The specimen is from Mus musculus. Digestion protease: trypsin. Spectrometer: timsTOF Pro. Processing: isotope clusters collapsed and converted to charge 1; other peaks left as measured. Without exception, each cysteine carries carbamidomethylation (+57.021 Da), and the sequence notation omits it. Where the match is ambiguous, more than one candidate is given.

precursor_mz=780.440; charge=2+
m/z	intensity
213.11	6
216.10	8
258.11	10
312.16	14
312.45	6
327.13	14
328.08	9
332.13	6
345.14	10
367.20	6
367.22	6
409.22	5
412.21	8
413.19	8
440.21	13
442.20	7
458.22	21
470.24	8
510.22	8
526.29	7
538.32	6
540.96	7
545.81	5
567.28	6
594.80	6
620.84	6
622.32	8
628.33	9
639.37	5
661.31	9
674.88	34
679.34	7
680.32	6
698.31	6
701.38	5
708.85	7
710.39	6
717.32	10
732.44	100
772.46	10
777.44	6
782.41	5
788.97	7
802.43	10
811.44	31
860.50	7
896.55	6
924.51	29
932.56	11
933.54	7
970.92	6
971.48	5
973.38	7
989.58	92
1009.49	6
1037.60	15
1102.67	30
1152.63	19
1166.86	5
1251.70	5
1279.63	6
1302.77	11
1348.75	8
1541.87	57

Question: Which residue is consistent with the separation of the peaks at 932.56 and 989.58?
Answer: Gap 57.02: glycine (G), residue mass 57.02.

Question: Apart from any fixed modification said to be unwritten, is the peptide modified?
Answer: No modification to report.

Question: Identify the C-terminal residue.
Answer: Residue: arginine (R).

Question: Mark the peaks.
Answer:
* 409.22 = y3
* 732.44 = y6
* 932.56 = y8
* 989.58 = y9
* 1102.67 = y10
* 1302.77 = y12
* 258.11 = b2
* 345.14 = b3
* 458.22 = b4
* 628.33 = b6
* 327.13 = b3-H2O
* 440.21 = b4-H2O
* 811.44 = b8-NH3

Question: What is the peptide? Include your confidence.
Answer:
1. QESILGSIPLLSFR | 0.98

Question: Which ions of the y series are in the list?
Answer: y3, y6, y8, y9, y10 and y12.

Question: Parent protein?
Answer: Pleckstrin homology domain-containing family A member 6 (Plekha6, Q7TQG1), residues 97 to 110.